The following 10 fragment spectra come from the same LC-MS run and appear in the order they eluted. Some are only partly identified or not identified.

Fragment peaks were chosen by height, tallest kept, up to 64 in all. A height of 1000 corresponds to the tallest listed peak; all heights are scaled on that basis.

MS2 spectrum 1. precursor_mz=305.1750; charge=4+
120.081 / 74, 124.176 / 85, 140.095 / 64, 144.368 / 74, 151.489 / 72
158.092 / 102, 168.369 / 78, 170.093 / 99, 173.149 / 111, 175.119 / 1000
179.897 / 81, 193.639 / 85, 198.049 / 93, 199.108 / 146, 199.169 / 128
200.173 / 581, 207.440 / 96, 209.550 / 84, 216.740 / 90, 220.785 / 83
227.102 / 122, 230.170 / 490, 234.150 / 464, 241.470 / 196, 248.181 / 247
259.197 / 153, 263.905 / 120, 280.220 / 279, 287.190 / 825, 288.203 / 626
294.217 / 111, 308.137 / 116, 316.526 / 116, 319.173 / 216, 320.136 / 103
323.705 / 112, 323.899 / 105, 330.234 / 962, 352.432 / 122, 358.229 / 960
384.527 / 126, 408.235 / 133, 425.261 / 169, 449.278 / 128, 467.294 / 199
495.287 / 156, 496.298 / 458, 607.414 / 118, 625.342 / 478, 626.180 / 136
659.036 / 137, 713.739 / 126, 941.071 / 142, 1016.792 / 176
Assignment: (+229.16)-GAHPEAHLR picked at isotope +1
Assignment confidence: 99%
Also possible: nothing close
Modified residues: a TMT 6/10/11-plex tag on the N-terminus | Matched intensity: 58% | Bond coverage: 8 of 8 | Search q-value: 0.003 | Taxon: Homo sapiens | Neutral mass: 1216.671 Da (M+1 peak)
Fragment ions: y1-NH3 158.092 | y1 175.119 | internal PE-CO 199.108 | internal PE 227.102 | tag ion 230.170 | y6³⁺ 241.470 | a1 259.197 | b1 287.190 | y2 288.203 | a2 330.234 | b2 358.229 | y3-NH3 408.235 | y3 425.261 | a3 467.294 | b3 495.287 | y4 496.298 | y5 625.342

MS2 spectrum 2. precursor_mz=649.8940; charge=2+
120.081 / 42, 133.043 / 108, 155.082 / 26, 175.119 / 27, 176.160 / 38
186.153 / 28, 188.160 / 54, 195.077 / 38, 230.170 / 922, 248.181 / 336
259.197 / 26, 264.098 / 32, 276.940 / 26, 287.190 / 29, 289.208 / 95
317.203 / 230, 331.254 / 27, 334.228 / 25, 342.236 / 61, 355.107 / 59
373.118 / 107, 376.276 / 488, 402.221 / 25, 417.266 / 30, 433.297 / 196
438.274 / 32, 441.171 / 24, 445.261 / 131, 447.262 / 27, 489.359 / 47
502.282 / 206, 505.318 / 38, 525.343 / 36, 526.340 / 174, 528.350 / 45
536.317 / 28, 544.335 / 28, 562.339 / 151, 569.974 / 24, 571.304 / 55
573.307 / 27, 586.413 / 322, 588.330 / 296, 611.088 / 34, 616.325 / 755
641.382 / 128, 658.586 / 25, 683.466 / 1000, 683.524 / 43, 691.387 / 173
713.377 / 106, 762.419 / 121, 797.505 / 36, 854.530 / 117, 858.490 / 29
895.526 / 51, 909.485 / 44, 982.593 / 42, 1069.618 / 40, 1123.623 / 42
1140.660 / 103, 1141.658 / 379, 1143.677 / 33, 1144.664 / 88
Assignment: (+229.16)-SQGNPPLK(+229.16)
Assignment confidence: 99%
Also possible: nothing close
Modified residues: a TMT 6/10/11-plex tag on the N-terminus and a TMT 6/10/11-plex tag on K8 | Error: -1.9 ppm | Matched intensity: 61% | Bond coverage: 7 of 7 | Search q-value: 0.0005 | Taxon: Homo sapiens | Neutral mass: 1297.773 Da | Specificity: one end was not made by the enzyme
Fragment ions: tag ion 230.170 | a1 289.208 | b1 317.203 | y4²⁺ 342.236 | y1 376.276 | a2 417.266 | b2 445.261 | y2 489.359 | b3 502.282 | y3 586.413 | a4 588.330 | b4 616.325 | prec-NH3²⁺ 641.382 | y4 683.466 | b5 713.377 | y5 797.505 | y6 854.530 | y7 982.593

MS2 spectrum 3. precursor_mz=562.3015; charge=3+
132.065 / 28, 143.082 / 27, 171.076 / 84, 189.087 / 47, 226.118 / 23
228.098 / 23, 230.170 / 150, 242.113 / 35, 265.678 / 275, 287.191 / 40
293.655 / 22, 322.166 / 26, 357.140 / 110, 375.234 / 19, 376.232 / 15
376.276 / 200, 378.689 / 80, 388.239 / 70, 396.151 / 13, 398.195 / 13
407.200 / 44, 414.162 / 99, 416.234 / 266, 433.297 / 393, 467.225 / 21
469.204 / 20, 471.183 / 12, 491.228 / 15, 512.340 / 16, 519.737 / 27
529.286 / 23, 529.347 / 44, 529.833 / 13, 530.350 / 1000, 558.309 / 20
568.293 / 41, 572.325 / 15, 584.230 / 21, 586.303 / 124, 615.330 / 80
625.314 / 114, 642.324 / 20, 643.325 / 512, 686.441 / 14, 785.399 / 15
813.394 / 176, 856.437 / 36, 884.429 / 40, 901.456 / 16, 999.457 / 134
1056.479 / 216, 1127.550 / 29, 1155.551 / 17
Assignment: (+229.16)-GEP(+15.99)GGP(+15.99)GADGVPGK(+229.16)
Assignment confidence: 75%
Also possible: nothing close
Neutral mass: 1683.883 Da
Fragment ions: internal P(+15.99)G-CO 143.082 | internal P(+15.99)G 171.076 | internal P(+15.99)GG 228.098 | tag ion 230.170 | internal P(+15.99)GA 242.113 | y3²⁺ 265.678 | b1 287.191 | internal EP(+15.99)GG 357.140 | y1 376.276 | a2 388.239 | internal P(+15.99)GADG 414.162 | b2 416.234 | y2 433.297 | internal P(+15.99)GGP(+15.99)GA 469.204 | y3-H2O 512.340 | b3 529.286 | y3 530.350 | a4 558.309 | b4-H2O 568.293 | b4 586.303 | a5 615.330 | b5-H2O 625.314 | b5 643.325 | y5 686.441 | a7 785.399 | b7 813.394 | a8 856.437 | b8 884.429 | b9 999.457 | b10 1056.479 | a11 1127.550 | b11 1155.551

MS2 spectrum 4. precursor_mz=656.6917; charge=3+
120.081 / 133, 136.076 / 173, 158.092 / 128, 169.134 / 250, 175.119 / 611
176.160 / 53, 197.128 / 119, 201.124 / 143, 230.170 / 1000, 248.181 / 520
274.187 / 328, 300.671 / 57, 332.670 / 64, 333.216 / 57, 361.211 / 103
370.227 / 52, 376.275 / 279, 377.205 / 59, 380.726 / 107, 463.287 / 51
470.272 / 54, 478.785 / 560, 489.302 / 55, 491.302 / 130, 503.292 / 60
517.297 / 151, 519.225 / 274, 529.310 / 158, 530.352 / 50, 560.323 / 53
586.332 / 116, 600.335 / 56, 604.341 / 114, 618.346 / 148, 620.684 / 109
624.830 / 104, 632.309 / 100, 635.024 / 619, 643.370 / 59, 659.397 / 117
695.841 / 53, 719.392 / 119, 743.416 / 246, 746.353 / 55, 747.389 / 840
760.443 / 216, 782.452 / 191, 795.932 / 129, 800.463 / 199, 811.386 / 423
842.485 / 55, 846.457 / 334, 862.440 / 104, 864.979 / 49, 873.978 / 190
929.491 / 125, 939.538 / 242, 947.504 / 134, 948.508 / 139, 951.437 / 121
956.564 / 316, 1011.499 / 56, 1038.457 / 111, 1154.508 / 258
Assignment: (+229.16)-M(+15.99)GFTEVTPVTGASLRR picked at isotope +1
Assignment confidence: 99%
Also possible: nothing close
Modified residues: a TMT 6/10/11-plex tag on the N-terminus and oxidation on M1 | Matched intensity: 59% | Bond coverage: 8 of 15 | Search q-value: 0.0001 | Taxon: Homo sapiens | Neutral mass: 1967.053 Da (M+1 peak)
Fragment ions: Imm-F 120.081 | y1-NH3 158.092 | y1 175.119 | tag ion 230.170 | b2-CH4SO 370.227 | b1 377.205 | y7²⁺ 380.726 | y9-NH3²⁺ 470.272 | y9²⁺ 478.785 | b3-CH4SO 517.297 | y10²⁺ 529.310 | b4-CH4SO 618.346 | prec-CH4SO³⁺ 635.024 | y12²⁺ 643.370 | y6 659.397 | y7-NH3 743.416 | b5-CH4SO 747.389 | y7 760.443 | y15²⁺ 795.932 | b5 811.386 | y8-NH3 842.485 | b6-CH4SO 846.457 | y9-NH3 939.538 | b7-CH4SO 947.504 | b7-CH4SO isotope 948.508 | y9 956.564 | b7 1011.499

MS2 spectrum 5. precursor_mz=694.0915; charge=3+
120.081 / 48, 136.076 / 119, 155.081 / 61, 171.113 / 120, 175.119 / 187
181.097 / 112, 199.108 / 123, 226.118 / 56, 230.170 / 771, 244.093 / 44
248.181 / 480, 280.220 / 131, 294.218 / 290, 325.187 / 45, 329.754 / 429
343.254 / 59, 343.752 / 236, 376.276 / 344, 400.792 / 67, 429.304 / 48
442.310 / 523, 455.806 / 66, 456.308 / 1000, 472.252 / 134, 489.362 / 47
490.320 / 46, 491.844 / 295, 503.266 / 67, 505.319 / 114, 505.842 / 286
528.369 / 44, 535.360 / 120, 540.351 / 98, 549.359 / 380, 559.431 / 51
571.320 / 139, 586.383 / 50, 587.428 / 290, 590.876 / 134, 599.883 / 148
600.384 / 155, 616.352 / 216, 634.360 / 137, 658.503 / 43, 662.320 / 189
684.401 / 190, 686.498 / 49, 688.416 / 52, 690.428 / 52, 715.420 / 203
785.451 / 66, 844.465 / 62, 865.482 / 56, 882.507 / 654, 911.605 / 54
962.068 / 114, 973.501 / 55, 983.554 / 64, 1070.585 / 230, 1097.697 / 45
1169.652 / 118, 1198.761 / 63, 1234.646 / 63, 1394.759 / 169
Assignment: (+229.16)-K(+229.16)VPQVSTPTLVEVS(-18.01)R
Assignment confidence: 55%
Also possible: (+229.16)-K(+229.16)VPQVSTPTLVE(-18.01)VSR (prob. 30%)
Too few site-determining ions to place the modification firmly.
Neutral mass: 2079.253 Da
Fragment ions, assuming the first: internal TP-CO 171.113 | y1 175.119 | internal TP-H2O 181.097 | internal TP 199.108 | internal PQ 226.118 | tag ion 230.170 | b1²⁺ 294.218 | internal VPQ 325.187 | b2²⁺ 343.752 | b4²⁺ 456.308 | y4 472.252 | b5²⁺ 505.842 | b6-H2O²⁺ 540.351 | b6²⁺ 549.359 | a1 559.431 | y5 571.320 | b1 587.428 | b7-H2O²⁺ 590.876 | b7²⁺ 599.883 | b7²⁺ isotope 600.384 | a2 658.503 | y6 684.401 | b2 686.498 | prec-NH3³⁺ 688.416 | y7 785.451 | y8-NH3 865.482 | y8 882.507 | b4 911.605 | y9 983.554 | y10 1070.585 | y11 1169.652 | b7 1198.761 | y13 1394.759

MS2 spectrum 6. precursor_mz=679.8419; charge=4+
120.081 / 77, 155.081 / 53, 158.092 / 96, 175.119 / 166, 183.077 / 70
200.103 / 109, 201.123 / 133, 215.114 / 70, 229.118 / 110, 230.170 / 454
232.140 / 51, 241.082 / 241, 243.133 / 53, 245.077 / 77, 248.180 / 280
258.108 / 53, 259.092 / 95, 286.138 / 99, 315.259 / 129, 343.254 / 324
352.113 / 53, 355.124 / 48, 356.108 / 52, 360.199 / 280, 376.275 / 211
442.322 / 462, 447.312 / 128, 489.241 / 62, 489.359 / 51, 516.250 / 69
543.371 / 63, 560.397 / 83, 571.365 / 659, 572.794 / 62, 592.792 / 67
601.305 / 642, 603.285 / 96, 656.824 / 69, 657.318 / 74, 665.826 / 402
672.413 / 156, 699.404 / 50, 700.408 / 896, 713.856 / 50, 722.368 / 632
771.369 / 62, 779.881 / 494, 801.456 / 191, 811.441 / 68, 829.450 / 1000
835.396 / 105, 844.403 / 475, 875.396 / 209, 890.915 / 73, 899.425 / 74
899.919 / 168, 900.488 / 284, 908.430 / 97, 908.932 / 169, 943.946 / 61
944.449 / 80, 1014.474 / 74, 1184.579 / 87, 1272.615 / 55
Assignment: (+229.16)-IVEEEAQEDLEGLRGSQNEGAGR picked at isotope +1
Assignment confidence: 99%
Also possible: nothing close
Modified residues: a TMT 6/10/11-plex tag on the N-terminus | Matched intensity: 89% | Bond coverage: 19 of 22 | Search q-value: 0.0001 | Taxon: Homo sapiens | Neutral mass: 2715.338 Da (M+1 peak)
Fragment ions: y1-NH3 158.092 | y1 175.119 | internal AQ 200.103 | internal VE-CO 201.123 | y2-NH3 215.114 | internal VE 229.118 | tag ion 230.170 | y2 232.140 | internal EE-H2O 241.082 | internal LE 243.133 | internal ED 245.077 | internal QE 258.108 | internal EE 259.092 | a1 315.259 | b1 343.254 | y4 360.199 | b2 442.322 | y5 489.241 | y10²⁺ 516.250 | a3 543.371 | b3 571.365 | y11²⁺ 572.794 | y12-NH3²⁺ 592.792 | y12²⁺ 601.305 | y6 603.285 | y13-H2O²⁺ 656.824 | y13-NH3²⁺ 657.318 | y13²⁺ 665.826 | a4 672.413 | b4 700.408 | y14-NH3²⁺ 713.856 | y14²⁺ 722.368 | y15-NH3²⁺ 771.369 | y15²⁺ 779.881 | a5 801.456 | b5-H2O 811.441 | b5 829.450 | y16-H2O²⁺ 835.396 | y16²⁺ 844.403 | y9 875.396 | y17-H2O²⁺ 899.425 | y17-NH3²⁺ 899.919 | b6 900.488 | y17²⁺ 908.430 | y17²⁺ isotope 908.932 | y18²⁺ 943.946 | y18²⁺ isotope 944.449 | y10-NH3 1014.474 | y12-NH3 1184.579 | b9 1272.615

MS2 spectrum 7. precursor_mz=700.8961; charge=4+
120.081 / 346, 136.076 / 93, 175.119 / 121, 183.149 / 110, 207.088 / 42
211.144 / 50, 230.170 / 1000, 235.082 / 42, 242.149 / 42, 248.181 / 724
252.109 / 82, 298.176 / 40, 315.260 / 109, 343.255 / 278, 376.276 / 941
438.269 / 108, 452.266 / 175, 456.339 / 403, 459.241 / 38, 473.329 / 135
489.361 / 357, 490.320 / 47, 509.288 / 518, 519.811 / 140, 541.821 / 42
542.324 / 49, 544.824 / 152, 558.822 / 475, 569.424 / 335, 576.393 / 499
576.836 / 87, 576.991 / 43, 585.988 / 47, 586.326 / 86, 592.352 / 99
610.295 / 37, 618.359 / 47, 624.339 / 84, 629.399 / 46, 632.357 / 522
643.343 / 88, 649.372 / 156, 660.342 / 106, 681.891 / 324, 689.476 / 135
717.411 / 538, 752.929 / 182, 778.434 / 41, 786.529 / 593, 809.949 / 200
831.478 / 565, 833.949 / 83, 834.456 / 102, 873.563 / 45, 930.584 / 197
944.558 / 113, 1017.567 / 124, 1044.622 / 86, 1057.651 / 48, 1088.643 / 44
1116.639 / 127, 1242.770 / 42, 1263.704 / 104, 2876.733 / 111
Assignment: (+229.16)-RFIQENVFVAANHNGSPLSIK(+229.16) picked at isotope +1
Assignment confidence: 95%
Also possible: nothing close
Modified residues: a TMT 6/10/11-plex tag on the N-terminus and a TMT 6/10/11-plex tag on K21 | Matched intensity: 63% | Bond coverage: 16 of 20 | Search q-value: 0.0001 | Taxon: Homo sapiens | Neutral mass: 2799.555 Da (M+1 peak)
Fragment ions: Imm-F 120.081 | internal PL-CO 183.149 | internal PL 211.144 | tag ion 230.170 | internal IQ 242.149 | internal NH 252.109 | internal SPL 298.176 | y1 376.276 | b5²⁺ 452.266 | y2 489.361 | b6²⁺ 509.288 | b7²⁺ 558.822 | y3 576.393 | b13³⁺ 585.988 | b13³⁺ isotope 586.326 | b3-NH3 629.399 | b8²⁺ 632.357 | b9²⁺ 681.891 | y4 689.476 | b10²⁺ 717.411 | b11²⁺ 752.929 | y5 786.529 | b12²⁺ 809.949 | y6 873.563 | y7 930.584 | b6 1017.567 | y8 1044.622 | a7 1088.643 | b7 1116.639 | b8 1263.704

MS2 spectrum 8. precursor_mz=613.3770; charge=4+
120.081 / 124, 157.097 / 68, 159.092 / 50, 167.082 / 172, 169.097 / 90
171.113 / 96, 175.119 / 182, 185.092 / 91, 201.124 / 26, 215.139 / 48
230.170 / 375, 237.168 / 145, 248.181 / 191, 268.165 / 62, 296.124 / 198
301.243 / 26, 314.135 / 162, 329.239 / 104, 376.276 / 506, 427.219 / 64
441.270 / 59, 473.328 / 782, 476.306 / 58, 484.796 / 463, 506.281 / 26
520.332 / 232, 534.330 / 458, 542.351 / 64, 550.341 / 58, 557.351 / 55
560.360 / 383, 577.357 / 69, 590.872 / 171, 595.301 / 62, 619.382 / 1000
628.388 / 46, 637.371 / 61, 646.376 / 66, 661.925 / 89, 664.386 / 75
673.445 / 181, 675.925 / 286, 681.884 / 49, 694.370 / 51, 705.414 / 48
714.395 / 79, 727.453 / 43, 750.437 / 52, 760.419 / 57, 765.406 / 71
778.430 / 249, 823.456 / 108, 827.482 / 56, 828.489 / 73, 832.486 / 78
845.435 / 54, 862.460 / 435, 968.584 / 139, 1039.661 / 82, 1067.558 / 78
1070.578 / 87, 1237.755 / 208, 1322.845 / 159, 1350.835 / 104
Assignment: (+229.16)-RINAGLNVIGIPSEIISPK(+229.16) picked at isotope +1
Assignment confidence: 99%
Also possible: nothing close
Modified residues: a TMT 6/10/11-plex tag on the N-terminus and a TMT 6/10/11-plex tag on K19 | Matched intensity: 65% | Bond coverage: 10 of 18 | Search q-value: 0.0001 | Taxon: Homo sapiens | Neutral mass: 2449.479 Da (M+1 peak)
Fragment ions: internal PS-CO 157.097 | internal PS-H2O 167.082 | internal GL 171.113 | internal PS 185.092 | internal IS 201.124 | tag ion 230.170 | y2²⁺ 237.168 | internal GIP 268.165 | internal PSE-H2O 296.124 | internal PSE 314.135 | y1 376.276 | internal IPSE 427.219 | y2 473.328 | b7²⁺ 484.796 | b8²⁺ 534.330 | y3-H2O 542.351 | y3 560.360 | b9²⁺ 590.872 | b10²⁺ 619.382 | y4 673.445 | b11²⁺ 675.925 | b14²⁺ 832.486 | b7 968.584 | b10 1237.755 | a11 1322.845 | b11 1350.835

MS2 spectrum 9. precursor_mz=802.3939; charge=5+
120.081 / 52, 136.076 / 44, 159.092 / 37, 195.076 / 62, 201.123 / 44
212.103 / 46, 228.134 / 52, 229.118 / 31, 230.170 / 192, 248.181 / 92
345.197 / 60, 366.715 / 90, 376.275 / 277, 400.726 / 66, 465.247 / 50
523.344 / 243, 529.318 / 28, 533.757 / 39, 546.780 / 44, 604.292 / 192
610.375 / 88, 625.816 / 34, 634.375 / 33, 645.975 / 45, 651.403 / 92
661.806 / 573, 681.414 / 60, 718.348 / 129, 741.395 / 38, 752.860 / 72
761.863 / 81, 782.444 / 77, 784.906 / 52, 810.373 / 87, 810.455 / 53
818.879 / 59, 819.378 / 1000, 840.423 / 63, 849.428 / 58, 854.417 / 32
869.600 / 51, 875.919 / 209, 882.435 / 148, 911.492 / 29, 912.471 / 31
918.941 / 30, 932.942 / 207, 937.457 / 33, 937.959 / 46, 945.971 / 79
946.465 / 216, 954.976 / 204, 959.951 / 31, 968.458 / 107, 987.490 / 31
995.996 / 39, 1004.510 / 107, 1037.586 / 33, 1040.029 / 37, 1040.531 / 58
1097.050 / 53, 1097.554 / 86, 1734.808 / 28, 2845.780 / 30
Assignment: (+229.16)-DALRDEYDDLSDLNAVQM(+15.99)ESVREWEMQFK(+229.16) picked at isotope +1
Assignment confidence: 98%
Also possible: nothing close
Modified residues: a TMT 6/10/11-plex tag on the N-terminus, oxidation on M18 and a TMT 6/10/11-plex tag on K29 | Matched intensity: 69% | Bond coverage: 22 of 28 | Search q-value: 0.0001 | Taxon: Homo sapiens | Neutral mass: 4006.933 Da (M+1 peak)
Fragment ions: Imm-F 120.081 | Imm-Y 136.076 | Imm-W 159.092 | internal LS 201.123 | internal LN 228.134 | internal DL 229.118 | tag ion 230.170 | b1 345.197 | y1 376.275 | b5²⁺ 400.726 | b6²⁺ 465.247 | y2 523.344 | b3 529.318 | b7²⁺ 546.780 | b8²⁺ 604.292 | y3-NH3 634.375 | y3 651.403 | b9²⁺ 661.806 | b10²⁺ 718.348 | y9²⁺ 741.395 | b11-H2O²⁺ 752.860 | b11²⁺ 761.863 | y4 782.444 | y10²⁺ 784.906 | b12-H2O²⁺ 810.373 | b12²⁺ 819.378 | y11-H2O²⁺ 840.423 | y11²⁺ 849.428 | b13²⁺ 875.919 | y5 911.492 | b14²⁺ 932.942 | b15-NH3²⁺ 959.951 | b15²⁺ 968.458 | y6 1097.554

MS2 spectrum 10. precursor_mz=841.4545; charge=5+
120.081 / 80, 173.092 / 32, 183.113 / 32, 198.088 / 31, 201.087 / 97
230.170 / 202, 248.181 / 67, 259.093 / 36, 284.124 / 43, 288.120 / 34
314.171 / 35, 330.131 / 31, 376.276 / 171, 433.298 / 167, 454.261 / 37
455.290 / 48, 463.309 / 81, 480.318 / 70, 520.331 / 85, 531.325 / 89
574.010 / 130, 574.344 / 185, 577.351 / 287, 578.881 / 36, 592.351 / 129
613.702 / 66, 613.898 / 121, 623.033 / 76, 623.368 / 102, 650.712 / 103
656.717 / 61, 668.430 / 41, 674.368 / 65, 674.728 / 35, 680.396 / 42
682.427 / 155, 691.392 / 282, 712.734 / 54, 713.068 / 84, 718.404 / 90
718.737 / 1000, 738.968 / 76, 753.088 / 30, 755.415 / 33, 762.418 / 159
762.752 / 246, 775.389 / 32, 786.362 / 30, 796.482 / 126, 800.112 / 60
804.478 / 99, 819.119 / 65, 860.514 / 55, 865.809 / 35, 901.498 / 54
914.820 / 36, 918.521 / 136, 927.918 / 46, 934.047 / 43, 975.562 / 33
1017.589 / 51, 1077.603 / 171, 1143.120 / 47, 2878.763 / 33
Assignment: (+229.16)-TIGTK(+229.16)PVAHIDQFTADMLGSAELAEEVNLNGSGK(+229.16) picked at isotope +2
Assignment confidence: 99%
Also possible: nothing close
Modified residues: a TMT 6/10/11-plex tag on the N-terminus, a TMT 6/10/11-plex tag on K5 and a TMT 6/10/11-plex tag on K34 | Matched intensity: 81% | Bond coverage: 22 of 33 | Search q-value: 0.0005 | Taxon: Homo sapiens | Neutral mass: 4202.236 Da (M+2 peak)
Fragment ions: Imm-F 120.081 | internal TA 173.092 | internal AE 201.087 | tag ion 230.170 | internal EE 259.093 | internal TAD 288.120 | internal AEL 314.171 | internal AEE 330.131 | y1 376.276 | y2 433.298 | b9³⁺ 455.290 | b5²⁺ 480.318 | y3 520.331 | b11³⁺ 531.325 | b12³⁺ 574.010 | b12³⁺ isotope 574.344 | y4 577.351 | b8²⁺ 613.898 | b13³⁺ 623.033 | b13³⁺ isotope 623.368 | b14³⁺ 656.717 | y5-NH3 674.368 | b15³⁺ 680.396 | b9²⁺ 682.427 | y5 691.392 | b16³⁺ 718.737 | b10²⁺ 738.968 | b17³⁺ 762.418 | b17³⁺ isotope 762.752 | b11²⁺ 796.482 | b18³⁺ 800.112 | y6 804.478 | b19³⁺ 819.119 | b12²⁺ 860.514 | y7-NH3 901.498 | b22³⁺ 914.820 | y7 918.521 | b13²⁺ 934.047 | b14-H2O²⁺ 975.562 | y8 1017.589 | b16²⁺ 1077.603 | b17²⁺ 1143.120

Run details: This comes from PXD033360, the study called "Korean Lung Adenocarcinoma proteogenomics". The sample originates from Homo sapiens. Sample details: material: lung tissue; clinical group: never-smoker lung adenocarcinoma without EGFR or ALK alteration; extract: tryptic peptides, high-pH reversed-phase fraction, global proteome; fraction: 22. Cleaved with trypsin. Acquired on Q Exactive with HCD.